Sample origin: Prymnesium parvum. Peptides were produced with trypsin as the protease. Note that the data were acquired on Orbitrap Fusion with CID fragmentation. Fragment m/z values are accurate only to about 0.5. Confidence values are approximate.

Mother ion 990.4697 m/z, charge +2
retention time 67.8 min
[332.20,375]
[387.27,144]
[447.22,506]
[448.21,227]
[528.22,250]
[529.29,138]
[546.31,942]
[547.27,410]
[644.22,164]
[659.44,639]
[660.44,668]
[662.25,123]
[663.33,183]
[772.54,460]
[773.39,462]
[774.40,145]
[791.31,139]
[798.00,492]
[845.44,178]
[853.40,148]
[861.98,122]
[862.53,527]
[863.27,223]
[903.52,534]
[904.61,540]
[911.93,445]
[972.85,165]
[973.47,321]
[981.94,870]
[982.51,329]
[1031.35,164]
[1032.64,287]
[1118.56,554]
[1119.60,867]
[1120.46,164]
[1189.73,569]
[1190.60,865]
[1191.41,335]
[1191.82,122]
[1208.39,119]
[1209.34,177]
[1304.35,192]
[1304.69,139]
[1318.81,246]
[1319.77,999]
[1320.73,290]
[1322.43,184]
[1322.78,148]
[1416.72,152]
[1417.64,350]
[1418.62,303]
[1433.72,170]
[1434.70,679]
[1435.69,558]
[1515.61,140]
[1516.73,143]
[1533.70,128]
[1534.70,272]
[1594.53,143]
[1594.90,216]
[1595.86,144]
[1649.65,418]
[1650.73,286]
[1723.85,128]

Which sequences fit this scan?
GTVEC[Carbamidomethyl]DEASQMLIVDGKK [confident]

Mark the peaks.
546.31: y5+, 1434.70: b13+, 659.44: y6+, 1189.73: y11+, 1435.69: b13+ M+1, 1118.56: y10+, 903.52: y8+, 447.22: y4+, 773.39: b7-H2O+, 772.54: y7+, 911.93: y16++, 332.20: y3+, 1417.64: b13-NH3+, 1418.62: b13-NH3+ M+1, 1318.81: y12+, 1433.72: y13+, 644.22: b6-H2O+, 1416.72: y13-NH3+ or b13-H2O+, 774.40: b7-H2O+ M+1, 387.27: b4+, 1516.73: b14-NH3+, 791.31: b7+, 1533.70: b14+, 662.25: b6+, 861.98: y15++, 1208.39: b11+

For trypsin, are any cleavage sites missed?
Yes, 1; the enzyme did not cut after K17.